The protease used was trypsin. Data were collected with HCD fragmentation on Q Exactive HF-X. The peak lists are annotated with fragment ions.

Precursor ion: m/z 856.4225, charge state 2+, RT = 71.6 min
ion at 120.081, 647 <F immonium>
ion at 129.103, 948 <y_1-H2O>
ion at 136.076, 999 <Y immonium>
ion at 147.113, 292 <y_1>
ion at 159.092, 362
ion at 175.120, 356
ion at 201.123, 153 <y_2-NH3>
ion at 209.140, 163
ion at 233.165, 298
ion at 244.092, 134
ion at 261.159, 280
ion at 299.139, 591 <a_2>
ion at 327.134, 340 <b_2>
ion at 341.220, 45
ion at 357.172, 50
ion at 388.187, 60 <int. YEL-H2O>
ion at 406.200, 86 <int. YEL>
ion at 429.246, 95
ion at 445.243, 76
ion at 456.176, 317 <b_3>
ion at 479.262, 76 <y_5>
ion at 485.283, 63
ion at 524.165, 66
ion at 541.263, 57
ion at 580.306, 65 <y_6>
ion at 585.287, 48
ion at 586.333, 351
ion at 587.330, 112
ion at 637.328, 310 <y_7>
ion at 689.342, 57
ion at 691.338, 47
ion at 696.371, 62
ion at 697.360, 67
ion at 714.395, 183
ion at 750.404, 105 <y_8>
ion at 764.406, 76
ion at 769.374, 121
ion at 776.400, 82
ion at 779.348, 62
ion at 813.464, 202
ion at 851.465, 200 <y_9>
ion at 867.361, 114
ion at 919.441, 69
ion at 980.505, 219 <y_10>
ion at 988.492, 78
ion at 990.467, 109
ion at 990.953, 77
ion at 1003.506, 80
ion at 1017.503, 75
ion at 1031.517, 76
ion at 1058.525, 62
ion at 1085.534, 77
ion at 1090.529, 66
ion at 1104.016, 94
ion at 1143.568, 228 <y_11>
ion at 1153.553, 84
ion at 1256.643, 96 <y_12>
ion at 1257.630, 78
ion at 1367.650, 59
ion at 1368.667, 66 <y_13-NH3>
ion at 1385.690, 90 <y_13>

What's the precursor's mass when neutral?
The expression (m/z − 1.00728) × 2 evaluates to 1710.830 Da.

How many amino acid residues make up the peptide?
Its length is 15 residues.

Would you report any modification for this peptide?
No.

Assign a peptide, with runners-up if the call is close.
YYELYETIGTGGFAK, probability 90%

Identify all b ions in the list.
b2 and b3.

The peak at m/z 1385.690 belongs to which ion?
The ion observed at m/z 1385.690 is y_13. It represents the last 13 residues (ELYETIGTGGFAK), charge 1+.

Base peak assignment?
You are looking at Y immonium at m/z 136.076, which corresponds to the immonium ion of tyrosine.

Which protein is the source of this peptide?
Maternal embryonic leucine zipper kinase (Melk, Q61846), residues 10 to 24.